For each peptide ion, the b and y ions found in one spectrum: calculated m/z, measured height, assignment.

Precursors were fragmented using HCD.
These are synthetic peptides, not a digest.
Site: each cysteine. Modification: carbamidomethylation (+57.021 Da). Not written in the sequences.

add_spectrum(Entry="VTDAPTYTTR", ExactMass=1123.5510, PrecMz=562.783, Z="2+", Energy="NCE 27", mz=[175.119, 201.123, 276.167, 316.150, 369.693, 377.214, 387.187, 405.211, 513.249, 540.278, 641.325, 738.378, 809.415, 924.442, 1025.490], height=[2, 28, 1, 26, 20, 3, 16, 5, 4, 3, 6, 100, 21, 61, 14], ion=["y1", "b2", "y2", "b3", "y6 2+", "y3", "b4", "y7 2+", "y9 2+", "y4", "y5", "y6", "y7", "y8", "y9"])

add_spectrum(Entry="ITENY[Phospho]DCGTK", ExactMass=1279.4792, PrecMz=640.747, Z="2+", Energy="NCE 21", mz=[147.113, 215.139, 305.182, 344.182, 458.225, 465.213, 533.681, 580.240, 584.205, 701.254, 816.281, 823.269, 937.312, 1066.355, 1134.381, 1167.402], height=[8, 55, 7, 5, 7, 15, 67, 12, 100, 6, 10, 18, 43, 52, 2, 20], ion=["y1", "b2", "y3", "b3", "b4", "y4", "y8 2+", "y5", "y9 2+", "b5", "b6", "y6", "y7", "y8", "b9", "y9"])

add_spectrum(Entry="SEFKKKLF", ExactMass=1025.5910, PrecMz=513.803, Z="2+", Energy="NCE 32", mz=[166.086, 217.082, 279.170, 332.231, 364.150, 374.721, 405.765, 407.265, 431.263, 470.287, 492.245, 535.360, 620.340, 663.455, 748.435, 810.524, 861.519, 939.566], height=[48, 81, 21, 7, 8, 18, 100, 22, 80, 10, 3, 42, 15, 36, 15, 48, 17, 2], ion=["y1", "b2", "y2", "y5 2+", "b3", "b6 2+", "y6 2+", "y3", "b7 2+", "y7 2+", "b4", "y4", "b5", "y5", "b6", "y6", "b7", "y7"])

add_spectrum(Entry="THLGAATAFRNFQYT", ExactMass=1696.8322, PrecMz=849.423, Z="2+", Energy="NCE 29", mz=[239.114, 283.129, 352.198, 409.219, 480.257, 551.294, 570.799, 644.333, 652.341, 708.363, 723.378, 789.894, 798.900, 828.400, 975.468, 1046.505, 1147.553, 1218.590, 1287.659, 1289.627, 1346.649, 1415.718, 1459.733], height=[100, 3, 43, 7, 10, 7, 1, 3, 2, 15, 2, 9, 7, 3, 4, 5, 10, 11, 2, 6, 37, 2, 33], ion=["b2", "y2", "b3", "b4", "b5", "b6", "b11 2+", "b12 2+", "b7", "b13 2+", "b8", "b14 2+", "y14 2+", "y6", "y7", "y8", "y9", "y10", "b12", "y11", "y12", "b13", "y13"])

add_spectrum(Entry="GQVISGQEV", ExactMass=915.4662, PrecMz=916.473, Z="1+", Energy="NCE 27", mz=[118.086, 186.087, 247.129, 285.156, 375.187, 398.240, 432.209, 485.272, 519.241, 542.293, 632.325, 670.352, 731.393, 799.394], height=[3, 29, 8, 100, 13, 38, 8, 40, 58, 13, 42, 43, 16, 51], ion=["y1", "b2", "y2", "b3", "y3", "b4", "y4", "b5", "y5", "b6", "y6", "b7", "y7", "b8"])

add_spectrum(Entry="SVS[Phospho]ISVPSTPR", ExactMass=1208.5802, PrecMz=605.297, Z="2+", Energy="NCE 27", mz=[175.119, 187.108, 272.172, 354.106, 373.219, 460.251, 467.190, 554.222, 557.304, 656.373, 743.405, 856.489, 1023.487], height=[1, 9, 4, 7, 1, 2, 1, 3, 100, 15, 54, 7, 11], ion=["y1", "b2", "y2", "b3", "y3", "y4", "b4", "b5", "y5", "y6", "y7", "y8", "y9"])

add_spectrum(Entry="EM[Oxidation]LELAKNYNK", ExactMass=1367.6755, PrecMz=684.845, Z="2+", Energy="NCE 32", mz=[147.113, 261.156, 277.085, 390.169, 424.219, 519.212, 620.324, 666.357, 703.333, 737.394, 850.478, 945.471, 979.521, 1092.605], height=[24, 31, 58, 20, 48, 8, 6, 55, 3, 100, 92, 3, 70, 82], ion=["y1", "y2", "b2", "b3", "y3", "b4", "y10 2+", "y5", "b6", "y6", "y7", "b8", "y8", "y9"])